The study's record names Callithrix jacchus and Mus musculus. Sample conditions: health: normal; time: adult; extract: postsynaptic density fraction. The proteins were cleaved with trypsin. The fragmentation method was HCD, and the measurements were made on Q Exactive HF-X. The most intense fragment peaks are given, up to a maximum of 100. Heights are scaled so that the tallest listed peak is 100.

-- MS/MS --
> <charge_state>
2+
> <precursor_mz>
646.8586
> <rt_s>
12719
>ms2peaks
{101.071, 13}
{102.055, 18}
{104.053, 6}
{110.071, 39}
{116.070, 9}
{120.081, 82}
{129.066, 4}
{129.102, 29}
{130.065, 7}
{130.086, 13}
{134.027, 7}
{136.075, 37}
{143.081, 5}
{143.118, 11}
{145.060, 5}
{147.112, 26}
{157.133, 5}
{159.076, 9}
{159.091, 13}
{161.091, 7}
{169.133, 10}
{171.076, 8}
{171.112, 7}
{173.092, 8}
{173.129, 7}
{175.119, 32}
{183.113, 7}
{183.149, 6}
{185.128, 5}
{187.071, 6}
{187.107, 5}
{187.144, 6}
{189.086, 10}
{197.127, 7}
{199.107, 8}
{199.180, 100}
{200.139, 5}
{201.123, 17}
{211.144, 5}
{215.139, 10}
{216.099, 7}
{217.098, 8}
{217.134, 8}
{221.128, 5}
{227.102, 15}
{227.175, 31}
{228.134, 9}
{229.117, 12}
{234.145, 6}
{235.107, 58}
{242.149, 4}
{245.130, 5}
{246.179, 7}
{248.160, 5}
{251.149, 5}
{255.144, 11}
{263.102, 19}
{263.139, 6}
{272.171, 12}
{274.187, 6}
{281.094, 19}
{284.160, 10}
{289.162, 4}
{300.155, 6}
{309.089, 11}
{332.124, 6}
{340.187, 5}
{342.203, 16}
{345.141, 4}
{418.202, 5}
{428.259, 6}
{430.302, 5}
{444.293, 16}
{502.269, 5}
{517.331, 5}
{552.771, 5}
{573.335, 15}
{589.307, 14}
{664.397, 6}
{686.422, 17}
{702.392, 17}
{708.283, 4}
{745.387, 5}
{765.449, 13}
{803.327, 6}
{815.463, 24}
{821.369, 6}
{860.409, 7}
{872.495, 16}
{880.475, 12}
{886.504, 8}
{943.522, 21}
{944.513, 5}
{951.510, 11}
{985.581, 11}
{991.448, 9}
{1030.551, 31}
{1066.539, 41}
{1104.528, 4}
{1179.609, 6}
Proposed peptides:
- LLDADTFSALVK | near certain, 99%
Modifications: none
Formula: C59H97N13O19
Theoretical neutral mass: 1291.7024 Da
Error: +0.2 ppm
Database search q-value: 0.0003
Protein: Phosphatidylinositol-4-phosphate 5-kinase type 1 gamma (PIP5K1C, A0A8I3X3X4)
Position in protein: 289-300
Order taken from the database: A9-L10
Interpreted peaks: 120.081 is imm(F) | 129.102 is y1-H2O | 130.086 is y1-NH3 | 147.112 is y1 | 199.180 is a2 | 227.175 is b2 | 246.179 is y2 | 300.155 is int LDA | 342.203 is b3 | 430.302 is y4 | 517.331 is y5 | 664.397 is y6 | 765.449 is y7 | 880.475 is y8 | 951.510 is y9 | 1066.539 is y10